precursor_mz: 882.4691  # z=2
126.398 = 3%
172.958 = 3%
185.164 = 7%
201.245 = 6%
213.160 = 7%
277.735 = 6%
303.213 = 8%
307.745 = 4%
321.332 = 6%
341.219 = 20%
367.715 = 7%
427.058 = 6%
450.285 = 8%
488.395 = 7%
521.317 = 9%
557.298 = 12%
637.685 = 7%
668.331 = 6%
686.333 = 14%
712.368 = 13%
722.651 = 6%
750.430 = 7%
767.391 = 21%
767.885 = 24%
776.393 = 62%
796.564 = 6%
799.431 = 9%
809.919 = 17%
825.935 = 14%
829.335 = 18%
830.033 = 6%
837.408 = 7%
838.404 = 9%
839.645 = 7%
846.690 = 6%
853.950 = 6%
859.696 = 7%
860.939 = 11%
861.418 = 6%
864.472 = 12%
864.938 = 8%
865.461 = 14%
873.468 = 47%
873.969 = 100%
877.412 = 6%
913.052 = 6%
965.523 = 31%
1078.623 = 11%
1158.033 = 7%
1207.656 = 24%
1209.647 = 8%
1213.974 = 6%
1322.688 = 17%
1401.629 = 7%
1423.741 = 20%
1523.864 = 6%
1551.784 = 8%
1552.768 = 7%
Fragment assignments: 303.213 (y2 +RK) | 450.285 (y3 +F) | 521.317 (y4 +A) | 750.430 (y6 +TQ) | 864.472 (y7 +N) | 965.523 (y8 +T) | 1078.623 (y9 +I) | 1207.656 (y10 +E) | 1322.688 (y11 +D) | 1423.741 (y12 +T) | 712.368 (y12++) | 1551.784 (y13 +Q) | 776.393 (y13++) | 825.935 (y14++ +V) | 213.160 (b2 +IV) | 341.219 (b3 +Q) | 557.298 (b5 +TD) | 686.333 (b6 +E) | 799.431 (b7 +I) | 767.391 (y13-H2O++) | 767.885 (y13-NH3++) | 668.331 (b6-H2O) | 185.164 (a2) | 873.468 (precursor-H2O++) | 873.969 (precursor-NH3++)
Proposed peptides: {"IVQTDEITNTQAFRK": "99%"}
Modified residues: none | Mass error: +1.3 ppm

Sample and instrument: Sample conditions: run type: standard. MS/MS fragmentation: HCD. The peptides are synthetic standards.